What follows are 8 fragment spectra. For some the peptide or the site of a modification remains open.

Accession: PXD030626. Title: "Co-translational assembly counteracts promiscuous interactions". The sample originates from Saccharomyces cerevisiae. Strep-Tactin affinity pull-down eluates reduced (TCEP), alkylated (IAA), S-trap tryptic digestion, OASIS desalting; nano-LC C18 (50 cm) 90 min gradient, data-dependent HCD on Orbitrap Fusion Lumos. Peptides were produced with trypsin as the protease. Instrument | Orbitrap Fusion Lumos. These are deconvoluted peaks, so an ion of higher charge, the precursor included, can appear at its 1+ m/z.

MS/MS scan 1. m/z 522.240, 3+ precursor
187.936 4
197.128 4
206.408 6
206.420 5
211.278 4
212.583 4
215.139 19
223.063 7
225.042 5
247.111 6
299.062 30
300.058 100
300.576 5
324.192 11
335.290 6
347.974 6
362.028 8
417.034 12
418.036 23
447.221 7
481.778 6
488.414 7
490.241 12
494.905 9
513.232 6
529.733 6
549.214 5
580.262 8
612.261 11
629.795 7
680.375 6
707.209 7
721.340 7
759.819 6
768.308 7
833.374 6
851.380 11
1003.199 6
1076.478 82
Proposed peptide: EIVM[Oxidation]PEEHHGNEK
Match confidence: 0.90
Bond coverage: 4 of 12 | Protein: ARF guanine-nucleotide exchange factor 2 (GEA2, P39993) | Residues: 755-767
Peak assignments:
187.936 4 ?
197.128 4 ?
206.408 6 ?
206.420 5 ?
211.278 4 ?
212.583 4 ?
215.139 19 a2
223.063 7 ?
225.042 5 ?
247.111 6 ?
299.062 30 ?
300.058 100 ?
300.576 5 ?
324.192 11 b3-H2O
335.290 6 ?
347.974 6 ?
362.028 8 ?
417.034 12 ?
418.036 23 ?
447.221 7 y4
481.778 6 ?
488.414 7 ?
490.241 12 ?
494.905 9 ?
513.232 6 ?
529.733 6 y9-H2O^2+
549.214 5 ?
580.262 8 y10-CH4SO^2+
612.261 11 y10^2+
629.795 7 ?
680.375 6 ?
707.209 7 ?
721.340 7 y6
759.819 6 ?
768.308 7 ?
833.374 6 ?
851.380 11 ?
1003.199 6 ?
1076.478 82 y9

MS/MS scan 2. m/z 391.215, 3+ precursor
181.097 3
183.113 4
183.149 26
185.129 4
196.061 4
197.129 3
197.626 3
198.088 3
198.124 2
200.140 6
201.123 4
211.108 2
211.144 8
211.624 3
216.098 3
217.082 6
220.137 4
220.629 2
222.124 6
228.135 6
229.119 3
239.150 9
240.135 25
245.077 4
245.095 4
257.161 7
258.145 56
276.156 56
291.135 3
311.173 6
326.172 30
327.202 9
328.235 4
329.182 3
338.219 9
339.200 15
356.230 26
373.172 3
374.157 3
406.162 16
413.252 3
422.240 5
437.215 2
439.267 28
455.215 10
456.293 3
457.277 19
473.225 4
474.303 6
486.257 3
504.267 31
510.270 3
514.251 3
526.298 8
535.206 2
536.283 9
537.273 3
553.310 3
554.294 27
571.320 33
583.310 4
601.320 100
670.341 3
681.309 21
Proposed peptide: KQVTNPIDEK
Match confidence: 0.99
Bond coverage: 6 of 9 | Protein: DNA-directed RNA polymerase I subunit RPA43 (RPA43, P46669) | Residues: 22-31
Peak assignments:
181.097 3 ?
183.113 4 VT-H2O internal
183.149 26 PI-CO internal
185.129 4 ?
196.061 4 ?
197.129 3 ?
197.626 3 ?
198.088 3 TN-H2O internal
198.124 2 ?
200.140 6 QV-CO internal
201.123 4 VT internal
211.108 2 ?
211.144 8 PI internal
211.624 3 ?
216.098 3 TN internal
217.082 6 DE-CO internal
220.137 4 b4-H2O^2+
220.629 2 b4-NH3^2+
222.124 6 ?
228.135 6 QV internal
229.119 3 ID internal
239.150 9 b2-H2O
240.135 25 b2-NH3
245.077 4 DE internal
245.095 4 ?
257.161 7 b2
258.145 56 y2-H2O
276.156 56 y2
291.135 3 ?
311.173 6 QVT-H2O internal
326.172 30 PID internal
327.202 9 ?
328.235 4 a3
329.182 3 QVT internal
338.219 9 b3-H2O
339.200 15 b3-NH3
356.230 26 b3
373.172 3 y3-H2O
374.157 3 y3-NH3
406.162 16 ?
413.252 3 ?
422.240 5 ?
437.215 2 ?
439.267 28 b4-H2O
455.215 10 PIDE internal
456.293 3 ?
457.277 19 b4
473.225 4 ?
474.303 6 ?
486.257 3 y4-H2O
504.267 31 y4
510.270 3 ?
514.251 3 ?
526.298 8 ?
535.206 2 ?
536.283 9 ?
537.273 3 ?
553.310 3 b5-H2O
554.294 27 b5-NH3
571.320 33 b5
583.310 4 y5-H2O
601.320 100 y5
670.341 3 ?
681.309 21 ?

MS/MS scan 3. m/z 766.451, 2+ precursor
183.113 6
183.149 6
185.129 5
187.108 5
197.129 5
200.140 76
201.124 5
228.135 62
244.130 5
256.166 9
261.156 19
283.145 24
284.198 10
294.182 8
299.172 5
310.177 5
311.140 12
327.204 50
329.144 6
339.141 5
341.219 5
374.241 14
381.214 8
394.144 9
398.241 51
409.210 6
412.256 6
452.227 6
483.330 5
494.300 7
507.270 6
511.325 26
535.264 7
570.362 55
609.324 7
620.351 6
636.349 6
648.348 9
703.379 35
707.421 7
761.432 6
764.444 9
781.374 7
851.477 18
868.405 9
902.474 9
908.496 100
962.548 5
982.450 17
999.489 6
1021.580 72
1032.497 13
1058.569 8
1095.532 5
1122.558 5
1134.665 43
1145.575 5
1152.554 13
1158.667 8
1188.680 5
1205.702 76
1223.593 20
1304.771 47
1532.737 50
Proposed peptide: NIVALIGSGHPVLNK
Match confidence: 0.99
Bond coverage: 11 of 14 | Protein: Hexaprenyl pyrophosphate synthase, mitochondrial (COQ1, P18900) | Residues: 59-73
Peak assignments:
183.113 6 ?
183.149 6 ?
185.129 5 AL internal
187.108 5 ?
197.129 5 PV internal
200.140 76 a2
201.124 5 ?
228.135 62 b2
244.130 5 y2-NH3
256.166 9 ?
261.156 19 y2
283.145 24 ?
284.198 10 IVA internal
294.182 8 ?
299.172 5 ?
310.177 5 b3-NH3
311.140 12 ?
327.204 50 b3
329.144 6 ?
339.141 5 GSGH internal
341.219 5 ?
374.241 14 y3
381.214 8 b4-NH3
394.144 9 ?
398.241 51 b4
409.210 6 ?
412.256 6 ?
452.227 6 ?
483.330 5 a5
494.300 7 b5-NH3
507.270 6 ?
511.325 26 b5
535.264 7 ?
570.362 55 y5
609.324 7 ?
620.351 6 ?
636.349 6 ?
648.348 9 ?
703.379 35 ?
707.421 7 y6
761.432 6 ?
764.444 9 y7
781.374 7 ?
851.477 18 y8
868.405 9 ?
902.474 9 ?
908.496 100 y9
962.548 5 b10
982.450 17 ?
999.489 6 ?
1021.580 72 y10
1032.497 13 ?
1058.569 8 ?
1095.532 5 ?
1122.558 5 ?
1134.665 43 y11
1145.575 5 ?
1152.554 13 ?
1158.667 8 b12
1188.680 5 y12-NH3
1205.702 76 y12
1223.593 20 ?
1304.771 47 y13
1532.737 50 ?

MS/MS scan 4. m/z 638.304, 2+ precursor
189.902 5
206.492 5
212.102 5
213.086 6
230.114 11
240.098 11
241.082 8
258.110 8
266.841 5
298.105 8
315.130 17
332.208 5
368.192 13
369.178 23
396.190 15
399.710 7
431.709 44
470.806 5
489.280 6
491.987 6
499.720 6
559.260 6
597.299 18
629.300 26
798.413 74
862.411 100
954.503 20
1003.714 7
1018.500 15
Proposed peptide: QEGVPM[Oxidation]ENTVR
Match confidence: 0.90
Bond coverage: 4 of 10 | Protein: Nuclear cap-binding protein complex subunit 1 (STO1, P34160) | Residues: 585-595
Peak assignments:
189.902 5 ?
206.492 5 ?
212.102 5 ?
213.086 6 ?
230.114 11 a2
240.098 11 b2-H2O
241.082 8 b2-NH3
258.110 8 b2
266.841 5 ?
298.105 8 b3-NH3
315.130 17 b3
332.208 5 ?
368.192 13 ?
369.178 23 ?
396.190 15 b4-H2O
399.710 7 y7-CH4SO^2+
431.709 44 y7^2+
470.806 5 ?
489.280 6 y4
491.987 6 ?
499.720 6 ?
559.260 6 ?
597.299 18 ?
629.300 26 parent-H2O^2+
798.413 74 y7-CH4SO
862.411 100 y7
954.503 20 y9-CH4SO
1003.714 7 ?
1018.500 15 y9

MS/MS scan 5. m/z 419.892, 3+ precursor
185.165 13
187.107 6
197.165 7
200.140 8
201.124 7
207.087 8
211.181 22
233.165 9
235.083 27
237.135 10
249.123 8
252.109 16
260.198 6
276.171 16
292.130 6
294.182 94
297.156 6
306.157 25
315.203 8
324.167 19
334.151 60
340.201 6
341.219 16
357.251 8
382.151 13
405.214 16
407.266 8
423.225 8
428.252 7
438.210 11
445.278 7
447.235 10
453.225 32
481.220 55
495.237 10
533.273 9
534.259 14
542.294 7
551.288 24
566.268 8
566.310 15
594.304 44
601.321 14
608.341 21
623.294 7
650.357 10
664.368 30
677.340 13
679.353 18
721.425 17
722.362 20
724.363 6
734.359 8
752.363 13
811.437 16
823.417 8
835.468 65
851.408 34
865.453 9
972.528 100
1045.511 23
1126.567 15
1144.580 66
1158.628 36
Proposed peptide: unidentified

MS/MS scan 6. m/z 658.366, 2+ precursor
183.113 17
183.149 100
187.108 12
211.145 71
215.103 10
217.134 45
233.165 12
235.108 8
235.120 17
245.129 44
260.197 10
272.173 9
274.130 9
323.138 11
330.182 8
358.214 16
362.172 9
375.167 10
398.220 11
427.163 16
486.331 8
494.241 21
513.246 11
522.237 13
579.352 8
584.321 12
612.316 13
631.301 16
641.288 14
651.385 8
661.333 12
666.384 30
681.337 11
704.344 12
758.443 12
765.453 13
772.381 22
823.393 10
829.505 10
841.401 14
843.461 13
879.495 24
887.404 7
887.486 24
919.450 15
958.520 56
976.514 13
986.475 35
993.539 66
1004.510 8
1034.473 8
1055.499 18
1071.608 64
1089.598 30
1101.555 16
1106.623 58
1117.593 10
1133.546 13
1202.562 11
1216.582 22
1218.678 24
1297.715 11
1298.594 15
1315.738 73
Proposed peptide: no confident match

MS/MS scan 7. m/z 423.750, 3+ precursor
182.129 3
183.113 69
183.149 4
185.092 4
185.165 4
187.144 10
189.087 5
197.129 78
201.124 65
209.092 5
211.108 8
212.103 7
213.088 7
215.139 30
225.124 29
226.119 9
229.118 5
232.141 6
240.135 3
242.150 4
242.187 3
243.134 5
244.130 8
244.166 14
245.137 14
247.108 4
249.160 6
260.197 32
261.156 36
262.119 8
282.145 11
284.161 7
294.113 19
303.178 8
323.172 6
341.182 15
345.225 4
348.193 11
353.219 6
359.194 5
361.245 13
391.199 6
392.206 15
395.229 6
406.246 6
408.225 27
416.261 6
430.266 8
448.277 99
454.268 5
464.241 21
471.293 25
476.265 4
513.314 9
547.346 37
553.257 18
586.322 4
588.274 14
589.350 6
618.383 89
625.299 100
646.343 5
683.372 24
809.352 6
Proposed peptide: unidentified

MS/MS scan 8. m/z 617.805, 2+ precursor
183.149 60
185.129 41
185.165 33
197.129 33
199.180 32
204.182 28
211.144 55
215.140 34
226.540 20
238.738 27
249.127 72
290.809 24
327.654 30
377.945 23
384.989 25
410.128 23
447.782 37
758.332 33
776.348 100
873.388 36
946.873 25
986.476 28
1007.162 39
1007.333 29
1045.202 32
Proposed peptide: unknown